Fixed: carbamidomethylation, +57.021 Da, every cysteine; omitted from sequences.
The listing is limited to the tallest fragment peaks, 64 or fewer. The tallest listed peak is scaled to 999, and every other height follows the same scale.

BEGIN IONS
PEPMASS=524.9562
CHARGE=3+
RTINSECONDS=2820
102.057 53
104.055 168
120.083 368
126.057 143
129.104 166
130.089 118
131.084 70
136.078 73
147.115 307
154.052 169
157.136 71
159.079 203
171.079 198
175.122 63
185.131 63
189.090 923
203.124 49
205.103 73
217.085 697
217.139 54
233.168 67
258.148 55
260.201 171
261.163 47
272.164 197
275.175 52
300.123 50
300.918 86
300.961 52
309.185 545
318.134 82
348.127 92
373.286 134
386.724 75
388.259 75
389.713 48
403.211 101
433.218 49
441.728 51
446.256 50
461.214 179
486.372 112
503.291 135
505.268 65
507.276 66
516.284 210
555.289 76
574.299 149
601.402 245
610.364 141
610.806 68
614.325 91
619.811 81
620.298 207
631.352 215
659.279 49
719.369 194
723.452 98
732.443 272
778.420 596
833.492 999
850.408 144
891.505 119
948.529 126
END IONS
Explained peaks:
  147.115 y1+ +K
  505.268 y5+
  620.298 y6+ +D
  719.369 y7+ +V
  850.408 y8+ +M
  610.364 b6+
  723.452 b7+ +I
  129.104 y1-H2O+
  130.089 y1-NH3+
  258.148 y2-H2O+
  614.325 y12-NH3++
  261.163 b5-H2O++
  102.057 imm(E)
  104.055 imm(M)
What it could be:
1. AKEPLAIMVDATGEK (0.99)
Modified residues: none | Explained intensity: 17% | Backbone bonds with an ion: 6 of 14 | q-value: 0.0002
Probable co-eluting peptide: TGLFQDLQK/2 at m/z 525.29, with b2+ 159.079, b3+ 272.164, y2+ 275.175, y3+ 388.259, y4+ 503.291, y5+ 631.352, y6+ 778.420, y7+ 891.505, y8+ 948.529

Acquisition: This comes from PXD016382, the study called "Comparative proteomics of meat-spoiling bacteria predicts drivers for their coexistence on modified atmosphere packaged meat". The sample: material: bacterial cells; medium: meat simulation medium; time: exponential growth phase. Protease used: trypsin. Instrument = Q Exactive HF-X; fragmentation = HCD.